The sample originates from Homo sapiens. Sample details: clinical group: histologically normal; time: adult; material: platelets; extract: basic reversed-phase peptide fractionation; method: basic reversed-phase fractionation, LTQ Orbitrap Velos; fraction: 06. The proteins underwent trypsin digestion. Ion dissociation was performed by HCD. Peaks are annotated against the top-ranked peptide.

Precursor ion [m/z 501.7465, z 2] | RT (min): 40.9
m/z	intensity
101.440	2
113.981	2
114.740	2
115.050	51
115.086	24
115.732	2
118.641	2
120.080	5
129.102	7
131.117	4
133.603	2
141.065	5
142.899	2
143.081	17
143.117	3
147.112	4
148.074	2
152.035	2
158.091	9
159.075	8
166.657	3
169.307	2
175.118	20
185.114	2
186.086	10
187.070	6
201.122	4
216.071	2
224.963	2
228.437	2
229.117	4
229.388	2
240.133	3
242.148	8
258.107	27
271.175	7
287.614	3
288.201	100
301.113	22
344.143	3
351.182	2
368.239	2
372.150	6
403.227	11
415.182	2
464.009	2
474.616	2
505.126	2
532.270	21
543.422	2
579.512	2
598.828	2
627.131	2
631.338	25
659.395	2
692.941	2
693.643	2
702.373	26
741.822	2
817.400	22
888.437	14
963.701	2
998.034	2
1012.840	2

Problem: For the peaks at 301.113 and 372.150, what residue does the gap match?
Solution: That is a gap of 71.037, so it matches alanine (A) (residue mass 71.037).

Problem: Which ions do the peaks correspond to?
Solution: 175.118 y1, 288.201 y2, 403.227 y3, 532.270 y4, 631.338 y5, 702.373 y6, 817.400 y7, 888.437 y8, 115.050 b1, 186.086 b2, 301.113 b3, 372.150 b4, 271.175 y2-NH3, 158.091 a2, 159.075 int AD-CO, 187.070 int AD, 201.122 int VE-CO, 229.117 int VE, 258.107 int ADA, 344.143 int VED, 415.182 int DAVE

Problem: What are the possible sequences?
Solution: (+43.01)-AADAVEDLR (0.99)

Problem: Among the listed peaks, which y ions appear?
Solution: y1, y2, y3, y4, y5, y6, y7 and y8.

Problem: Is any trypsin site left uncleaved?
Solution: None.